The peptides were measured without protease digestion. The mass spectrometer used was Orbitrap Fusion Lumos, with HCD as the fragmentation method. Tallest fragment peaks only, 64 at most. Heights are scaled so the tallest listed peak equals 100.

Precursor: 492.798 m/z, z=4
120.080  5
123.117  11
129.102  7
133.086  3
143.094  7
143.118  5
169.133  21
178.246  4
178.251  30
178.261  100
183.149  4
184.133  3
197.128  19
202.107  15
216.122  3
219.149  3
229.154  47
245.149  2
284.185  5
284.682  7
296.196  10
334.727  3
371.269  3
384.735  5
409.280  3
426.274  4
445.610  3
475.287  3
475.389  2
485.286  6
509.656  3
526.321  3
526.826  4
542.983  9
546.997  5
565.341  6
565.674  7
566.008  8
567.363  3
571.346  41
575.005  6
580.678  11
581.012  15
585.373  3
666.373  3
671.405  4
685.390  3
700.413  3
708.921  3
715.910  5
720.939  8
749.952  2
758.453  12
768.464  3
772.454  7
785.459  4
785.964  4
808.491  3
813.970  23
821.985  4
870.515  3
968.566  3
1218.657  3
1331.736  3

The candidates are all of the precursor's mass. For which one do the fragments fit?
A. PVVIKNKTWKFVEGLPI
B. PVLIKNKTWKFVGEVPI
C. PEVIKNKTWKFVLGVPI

PVVIKNKTWKFVEGLPI, candidate A. Matched b and y ion counts: 11 for A, 4 for B and 3 for C.

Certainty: almost certain, 99%
Fragment ions: 120.080: F immonium | 169.133: a2 | 197.128: b2 | 229.154: y2 | 296.196: b3 | 409.280: b4 | 542.983: b14+++ | 580.678: b15+++ | 581.012: b15+++ M+1 | 671.405: b11++ | 720.939: b12++ | 785.459: b13++ | 785.964: b13++ M+1 | 813.970: b14++ | 870.515: b15++